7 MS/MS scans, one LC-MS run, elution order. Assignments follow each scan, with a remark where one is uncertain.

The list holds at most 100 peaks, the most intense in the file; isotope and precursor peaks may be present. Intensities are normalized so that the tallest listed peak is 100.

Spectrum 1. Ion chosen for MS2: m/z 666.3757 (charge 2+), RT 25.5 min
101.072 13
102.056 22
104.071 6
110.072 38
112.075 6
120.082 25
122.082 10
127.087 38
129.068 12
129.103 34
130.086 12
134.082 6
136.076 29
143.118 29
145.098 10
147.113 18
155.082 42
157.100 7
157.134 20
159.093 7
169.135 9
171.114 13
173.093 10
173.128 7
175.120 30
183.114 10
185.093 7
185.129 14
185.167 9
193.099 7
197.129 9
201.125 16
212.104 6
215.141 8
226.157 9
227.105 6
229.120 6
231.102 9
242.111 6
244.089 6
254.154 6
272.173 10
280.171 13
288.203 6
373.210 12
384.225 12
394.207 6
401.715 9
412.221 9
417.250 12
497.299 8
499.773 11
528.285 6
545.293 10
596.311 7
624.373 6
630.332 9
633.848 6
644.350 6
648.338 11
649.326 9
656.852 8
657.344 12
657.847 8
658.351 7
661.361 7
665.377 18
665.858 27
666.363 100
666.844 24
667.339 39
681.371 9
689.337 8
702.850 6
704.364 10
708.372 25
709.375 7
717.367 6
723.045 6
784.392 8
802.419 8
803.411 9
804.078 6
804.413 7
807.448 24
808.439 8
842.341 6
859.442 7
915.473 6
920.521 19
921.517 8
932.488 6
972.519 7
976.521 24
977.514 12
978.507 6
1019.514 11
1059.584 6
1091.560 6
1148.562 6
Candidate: GPSGLLVYQGK(fo)GK, 80% / other, 20%
Ions assigned: 147.113 is y1, 417.250 is y4, 708.372 is y6, 807.448 is y7, 920.521 is y8, 155.082 is b2, 242.111 is b3, 412.221 is b5, 624.373 is b7, 972.519 is b10, 129.103 is y1-H2O, 130.086 is y1-NH3, 528.285 is y5-NH3, 394.207 is b5-H2O, 127.087 is a2, 384.225 is a5, 101.072 is immonium Q, 136.076 is immonium Y, 709.375 is y6 M+1, 921.517 is y8 M+1

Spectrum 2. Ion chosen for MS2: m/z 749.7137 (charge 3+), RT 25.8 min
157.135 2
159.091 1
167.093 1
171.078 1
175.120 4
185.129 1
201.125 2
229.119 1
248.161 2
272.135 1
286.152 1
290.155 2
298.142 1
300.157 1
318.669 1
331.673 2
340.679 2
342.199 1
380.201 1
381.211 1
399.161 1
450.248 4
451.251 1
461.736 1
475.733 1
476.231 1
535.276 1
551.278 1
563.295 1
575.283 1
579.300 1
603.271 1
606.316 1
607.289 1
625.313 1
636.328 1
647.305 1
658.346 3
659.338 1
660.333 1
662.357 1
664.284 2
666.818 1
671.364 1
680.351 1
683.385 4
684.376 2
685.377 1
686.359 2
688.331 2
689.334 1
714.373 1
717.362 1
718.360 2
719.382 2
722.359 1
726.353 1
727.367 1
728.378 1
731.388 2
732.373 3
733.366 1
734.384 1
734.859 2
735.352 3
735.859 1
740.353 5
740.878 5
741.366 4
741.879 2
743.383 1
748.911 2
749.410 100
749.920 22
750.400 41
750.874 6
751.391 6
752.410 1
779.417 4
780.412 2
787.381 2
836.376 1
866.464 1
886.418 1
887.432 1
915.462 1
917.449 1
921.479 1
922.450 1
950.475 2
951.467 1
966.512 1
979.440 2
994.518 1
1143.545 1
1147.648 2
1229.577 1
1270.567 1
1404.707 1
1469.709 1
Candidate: RN(deam)GLHTVPTEM(ox)QFLASTEAK, 90% / RN(deam)GLHTVP(ox)TEMQFLASTEAK, 10%
PTMs: deamidation on N2 and oxidation on M11
Elemental formula: C96H155N27O33S
Ions assigned for the leading candidate: 535.276 is y5, 606.316 is y6, 719.382 is y7, 866.464 is y8, 994.518 is y9, 734.859 is y13^2+, 659.338 is y18^3+, 272.135 is b2, 579.300 is b5, 290.155 is b5^2+, 680.351 is b6, 340.679 is b6^2+, 779.417 is b7, 201.125 is y2-NH3, 1404.707 is y13-CH4SO, 726.353 is y13-NH3^2+, 331.673 is b6-H2O^2+, 381.211 is b7-H2O^2+, 728.378 is precursor-CH4SO^3+

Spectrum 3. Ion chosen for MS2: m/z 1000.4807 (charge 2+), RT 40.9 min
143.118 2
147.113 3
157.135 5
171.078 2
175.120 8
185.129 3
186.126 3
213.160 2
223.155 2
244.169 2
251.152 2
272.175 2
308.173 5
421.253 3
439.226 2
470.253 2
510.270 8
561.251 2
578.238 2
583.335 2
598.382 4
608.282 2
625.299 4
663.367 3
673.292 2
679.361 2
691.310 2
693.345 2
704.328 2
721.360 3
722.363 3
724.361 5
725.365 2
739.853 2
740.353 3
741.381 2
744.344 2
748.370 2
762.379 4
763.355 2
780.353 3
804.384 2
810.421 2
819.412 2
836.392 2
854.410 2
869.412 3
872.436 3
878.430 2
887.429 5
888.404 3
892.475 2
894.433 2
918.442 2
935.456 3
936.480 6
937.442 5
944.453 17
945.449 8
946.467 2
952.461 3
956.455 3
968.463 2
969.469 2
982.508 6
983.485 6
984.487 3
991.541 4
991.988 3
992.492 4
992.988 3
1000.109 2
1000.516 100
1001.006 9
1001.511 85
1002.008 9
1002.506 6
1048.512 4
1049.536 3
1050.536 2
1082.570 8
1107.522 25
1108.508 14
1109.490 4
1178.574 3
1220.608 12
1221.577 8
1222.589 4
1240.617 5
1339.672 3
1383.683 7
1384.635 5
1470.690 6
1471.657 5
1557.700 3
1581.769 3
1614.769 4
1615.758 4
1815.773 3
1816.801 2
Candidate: AIGGSGSSYIYGYVDATYR, 99%
PTMs: none
Elemental formula: C90H130N22O30
Ions assigned: 175.120 is y1, 439.226 is y3, 510.270 is y4, 625.299 is y5, 724.361 is y6, 887.429 is y7, 944.453 is y8, 1107.522 is y9, 1220.608 is y10, 1383.683 is y11, 1470.690 is y12, 1557.700 is y13, 1614.769 is y14, 185.129 is b2, 780.353 is b9, 608.282 is y5-NH3, 869.412 is y7-H2O, 956.455 is y18-NH3^2+, 157.135 is a2, 725.365 is y6 M+1, 945.449 is y8 M+1

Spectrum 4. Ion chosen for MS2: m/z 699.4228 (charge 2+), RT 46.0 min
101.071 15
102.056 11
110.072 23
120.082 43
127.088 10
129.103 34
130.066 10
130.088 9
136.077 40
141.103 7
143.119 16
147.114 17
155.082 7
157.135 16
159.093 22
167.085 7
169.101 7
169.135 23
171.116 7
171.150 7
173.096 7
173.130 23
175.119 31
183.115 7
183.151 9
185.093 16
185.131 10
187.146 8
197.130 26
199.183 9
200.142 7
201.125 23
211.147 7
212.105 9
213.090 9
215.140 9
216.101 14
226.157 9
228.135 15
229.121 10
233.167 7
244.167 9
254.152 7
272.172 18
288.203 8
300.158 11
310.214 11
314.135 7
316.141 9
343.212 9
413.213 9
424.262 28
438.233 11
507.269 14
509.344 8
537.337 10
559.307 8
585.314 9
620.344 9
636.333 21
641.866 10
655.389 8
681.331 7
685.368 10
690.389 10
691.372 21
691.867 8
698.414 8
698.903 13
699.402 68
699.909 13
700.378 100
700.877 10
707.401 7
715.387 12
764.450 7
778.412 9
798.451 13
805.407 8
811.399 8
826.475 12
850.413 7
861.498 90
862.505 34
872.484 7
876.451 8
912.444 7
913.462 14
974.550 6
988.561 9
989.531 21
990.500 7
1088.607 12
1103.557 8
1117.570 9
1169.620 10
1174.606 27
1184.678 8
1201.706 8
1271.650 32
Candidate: PVLNLPGPGPALPR, 99%
PTMs: none
Elemental formula: C65H108N18O16
Ions assigned: 175.119 is y1, 272.172 is y2, 764.450 is y8, 861.498 is y9, 1088.607 is y11, 1201.706 is y12, 197.130 is b2, 310.214 is b3, 424.262 is b4, 537.337 is b5, 690.389 is y7-NH3, 1184.678 is y12-NH3, 169.135 is a2, 509.344 is a5, 212.105 is internal-GPG, 862.505 is y9 M+1

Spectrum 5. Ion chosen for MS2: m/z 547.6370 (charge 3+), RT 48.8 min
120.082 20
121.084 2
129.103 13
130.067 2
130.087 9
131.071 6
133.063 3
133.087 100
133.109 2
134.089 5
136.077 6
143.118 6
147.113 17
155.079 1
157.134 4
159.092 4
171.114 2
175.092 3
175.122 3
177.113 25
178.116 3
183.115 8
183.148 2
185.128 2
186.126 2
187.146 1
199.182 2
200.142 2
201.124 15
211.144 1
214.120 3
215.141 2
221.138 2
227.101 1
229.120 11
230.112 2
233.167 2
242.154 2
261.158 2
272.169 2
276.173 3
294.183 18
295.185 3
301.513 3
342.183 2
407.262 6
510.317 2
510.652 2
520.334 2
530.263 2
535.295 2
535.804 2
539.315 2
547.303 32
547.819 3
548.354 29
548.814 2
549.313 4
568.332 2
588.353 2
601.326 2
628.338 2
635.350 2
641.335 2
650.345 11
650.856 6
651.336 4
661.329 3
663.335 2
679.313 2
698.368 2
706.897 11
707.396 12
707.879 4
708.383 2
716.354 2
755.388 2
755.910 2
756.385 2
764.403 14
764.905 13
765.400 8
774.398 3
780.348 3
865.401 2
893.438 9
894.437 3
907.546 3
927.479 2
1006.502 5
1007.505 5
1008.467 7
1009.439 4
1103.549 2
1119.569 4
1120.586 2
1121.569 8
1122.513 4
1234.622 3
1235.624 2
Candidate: LDLTEK(me)DYEILFK, 75% / LDLTE(me)KDYEILFK, 5% / other, 20%
Ions assigned for the leading candidate: 147.113 is y1, 294.183 is y2, 407.262 is y3, 927.479 is y7, 535.295 is y8^2+, 650.345 is y10^2+, 706.897 is y11^2+, 764.403 is y12^2+, 229.120 is b2, 1234.622 is b10, 129.103 is y1-H2O, 130.087 is y1-NH3, 276.173 is y2-H2O, 641.335 is y10-H2O^2+, 698.368 is y11-NH3^2+, 755.388 is y12-H2O^2+, 1103.549 is b9-H2O, 201.124 is a2, 120.082 is immonium F, 136.077 is immonium Y, 121.084 is immonium F M+1, 295.185 is y2 M+1, 707.396 is y11^2+ M+1, 764.905 is y12^2+ M+1, 765.400 is y12^2+ M+2, 1235.624 is b10 M+1

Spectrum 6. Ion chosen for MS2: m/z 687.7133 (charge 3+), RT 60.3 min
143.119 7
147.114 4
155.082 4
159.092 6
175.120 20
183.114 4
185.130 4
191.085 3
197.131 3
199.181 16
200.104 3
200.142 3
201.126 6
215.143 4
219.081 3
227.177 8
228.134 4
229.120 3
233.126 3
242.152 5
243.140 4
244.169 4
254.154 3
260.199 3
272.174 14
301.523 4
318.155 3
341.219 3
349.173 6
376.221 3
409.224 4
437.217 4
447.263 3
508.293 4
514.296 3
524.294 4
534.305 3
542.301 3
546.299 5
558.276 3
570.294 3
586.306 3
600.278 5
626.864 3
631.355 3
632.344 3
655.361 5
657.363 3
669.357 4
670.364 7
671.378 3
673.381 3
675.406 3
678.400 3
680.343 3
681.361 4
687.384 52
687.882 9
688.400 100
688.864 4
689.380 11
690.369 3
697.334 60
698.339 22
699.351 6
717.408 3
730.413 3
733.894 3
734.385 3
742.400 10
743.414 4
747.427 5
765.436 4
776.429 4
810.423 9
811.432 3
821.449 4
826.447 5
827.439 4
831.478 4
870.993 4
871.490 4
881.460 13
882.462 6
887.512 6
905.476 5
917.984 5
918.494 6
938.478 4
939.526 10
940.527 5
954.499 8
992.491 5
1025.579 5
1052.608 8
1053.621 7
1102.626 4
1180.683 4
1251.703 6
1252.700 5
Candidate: LIEYK(me2)TYLQALPYFDR, 80% / other, 20%
Ions assigned: 175.120 is y1, 437.217 is y3, 600.278 is y4, 697.334 is y5, 349.173 is y5^2+, 810.423 is y6, 881.460 is y7, 917.984 is y14^2+, 227.177 is b2, 675.406 is b5, 939.526 is b7, 1052.608 is b8, 1180.683 is b9, 1251.703 is b10, 992.491 is y8-NH3, 199.181 is a2, 698.339 is y5 M+1, 811.432 is y6 M+1, 882.462 is y7 M+1, 918.494 is y14^2+ M+1, 940.527 is b7 M+1, 1252.700 is b10 M+1

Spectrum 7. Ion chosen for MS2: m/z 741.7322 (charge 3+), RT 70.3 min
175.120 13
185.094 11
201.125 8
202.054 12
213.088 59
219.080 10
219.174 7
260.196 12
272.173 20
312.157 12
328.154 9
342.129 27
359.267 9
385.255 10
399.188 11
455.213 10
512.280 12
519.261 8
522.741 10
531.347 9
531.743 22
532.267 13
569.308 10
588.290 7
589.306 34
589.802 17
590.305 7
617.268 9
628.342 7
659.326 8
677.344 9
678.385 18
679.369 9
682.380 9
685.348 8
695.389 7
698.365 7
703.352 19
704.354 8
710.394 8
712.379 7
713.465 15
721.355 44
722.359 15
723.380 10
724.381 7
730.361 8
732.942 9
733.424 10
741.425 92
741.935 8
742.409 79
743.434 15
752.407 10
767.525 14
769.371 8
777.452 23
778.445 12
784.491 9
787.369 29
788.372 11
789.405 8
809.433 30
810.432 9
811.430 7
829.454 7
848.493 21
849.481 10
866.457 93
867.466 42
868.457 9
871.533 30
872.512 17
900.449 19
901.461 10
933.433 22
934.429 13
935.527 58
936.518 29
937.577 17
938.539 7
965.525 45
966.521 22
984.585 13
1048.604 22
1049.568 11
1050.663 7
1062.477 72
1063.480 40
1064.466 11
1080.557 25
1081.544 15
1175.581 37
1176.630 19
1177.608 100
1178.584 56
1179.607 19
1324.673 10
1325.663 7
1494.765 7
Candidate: no confident match

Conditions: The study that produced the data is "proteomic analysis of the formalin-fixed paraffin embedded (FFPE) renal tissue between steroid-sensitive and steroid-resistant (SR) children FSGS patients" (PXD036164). Source species: Homo sapiens. Experimental condition: material: kidney biopsy, formalin-fixed paraffin-embedded; clinical group: focal segmental glomerulosclerosis (children). Peptides were produced with trypsin as the protease. The peptide ions were fragmented by HCD; the mass spectrometer was Q Exactive HF.